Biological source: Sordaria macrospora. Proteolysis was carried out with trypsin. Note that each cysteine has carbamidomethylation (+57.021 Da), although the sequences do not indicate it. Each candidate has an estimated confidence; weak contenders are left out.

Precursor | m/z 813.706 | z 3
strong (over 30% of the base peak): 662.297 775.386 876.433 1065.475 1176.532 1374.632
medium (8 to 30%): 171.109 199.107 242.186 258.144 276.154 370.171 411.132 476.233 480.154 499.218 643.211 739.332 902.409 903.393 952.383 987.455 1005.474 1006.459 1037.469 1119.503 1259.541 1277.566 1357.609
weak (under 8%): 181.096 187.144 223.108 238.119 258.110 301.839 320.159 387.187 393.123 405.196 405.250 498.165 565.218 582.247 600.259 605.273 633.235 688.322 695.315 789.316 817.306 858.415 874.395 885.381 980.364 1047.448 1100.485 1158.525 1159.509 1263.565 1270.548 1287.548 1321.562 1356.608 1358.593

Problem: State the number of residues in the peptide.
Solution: Peptide length = 21 residues.

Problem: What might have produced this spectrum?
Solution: IKYSCSYYPTGNETLGEAEEK (99%)

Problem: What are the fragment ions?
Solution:
276.154 y2
405.196 y3
476.233 y4
605.273 y5
662.297 y6
775.386 y7
876.433 y8
1005.474 y9
1119.503 y10
1176.532 y11
1277.566 y12
1374.632 y13
242.186 b2
405.250 b3
739.332 b6
370.171 b6^2
902.409 b7
1065.475 b8
1263.565 b10
258.144 y2-H2O
387.187 y3-H2O
858.415 y8-H2O
987.455 y9-H2O
1158.525 y11-H2O
1159.509 y11-NH3
1356.608 y13-H2O
1357.609 y13-NH3
885.381 b7-NH3
1047.448 b8-H2O
1037.469 a8
181.096 int(PT-H2O)
199.107 int(PT)
258.110 int(GEA)
393.123 int(YSC-H2O)
411.132 int(YSC)
498.165 int(YSCS)
600.259 int(PTGNET)

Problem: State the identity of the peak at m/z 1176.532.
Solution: Identity of m/z 1176.532: y11 - the last 11 residues (GNETLGEAEEK), charge 1+.